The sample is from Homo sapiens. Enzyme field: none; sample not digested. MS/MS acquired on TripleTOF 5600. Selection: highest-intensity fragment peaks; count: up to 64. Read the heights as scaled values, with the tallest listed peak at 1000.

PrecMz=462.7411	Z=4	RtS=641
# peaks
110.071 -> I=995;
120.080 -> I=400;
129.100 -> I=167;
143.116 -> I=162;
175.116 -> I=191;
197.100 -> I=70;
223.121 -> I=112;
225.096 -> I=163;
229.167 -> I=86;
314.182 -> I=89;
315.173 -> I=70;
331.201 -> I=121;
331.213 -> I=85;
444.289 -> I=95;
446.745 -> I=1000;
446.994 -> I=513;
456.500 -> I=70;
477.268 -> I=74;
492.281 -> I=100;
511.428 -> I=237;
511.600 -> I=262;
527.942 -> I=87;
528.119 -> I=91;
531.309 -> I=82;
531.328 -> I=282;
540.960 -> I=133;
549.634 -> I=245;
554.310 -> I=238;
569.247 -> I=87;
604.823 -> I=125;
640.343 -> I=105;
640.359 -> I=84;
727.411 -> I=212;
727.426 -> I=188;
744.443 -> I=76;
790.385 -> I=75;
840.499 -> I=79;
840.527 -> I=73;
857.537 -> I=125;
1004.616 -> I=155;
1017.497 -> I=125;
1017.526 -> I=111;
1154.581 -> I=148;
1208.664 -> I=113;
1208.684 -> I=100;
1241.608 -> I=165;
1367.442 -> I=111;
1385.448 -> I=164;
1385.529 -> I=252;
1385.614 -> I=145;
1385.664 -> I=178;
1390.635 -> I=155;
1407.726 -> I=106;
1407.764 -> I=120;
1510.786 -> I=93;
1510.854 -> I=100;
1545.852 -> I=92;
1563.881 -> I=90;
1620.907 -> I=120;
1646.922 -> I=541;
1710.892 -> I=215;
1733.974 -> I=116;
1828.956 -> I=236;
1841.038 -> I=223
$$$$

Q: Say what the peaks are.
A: y1 +R 175.12; y3 +GV 331.21; y4 +I 444.29; y5 +S 531.33; y7 +GR 744.44; y8 +L 857.54; y9 +F 1004.62; y10^2+ +C 554.31; y11 +T 1208.66; y11^2+ 604.82; y12^2+ +A 640.34; y13 +Q 1407.76; y14 +R 1563.88; y15 +M[Oxidation] 1710.89; b4 569.25; y3-NH3 314.18; y7-NH3 727.43; y8-NH3 840.50; y14-H2O 1545.85; b14-CH4SO 1510.79; prec-CH4SO^4+ 446.75; imm. H 110.07; imm. F 120.08; prec-CH4SO^4+ iso1 446.99

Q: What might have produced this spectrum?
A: HM[Oxidation]RQATCFLGRSIGVR
Confidence: very strong, 99%

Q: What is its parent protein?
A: Follistatin-related protein 3 (FSTL3, O95633), residues 223 to 238.

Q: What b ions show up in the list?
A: b4.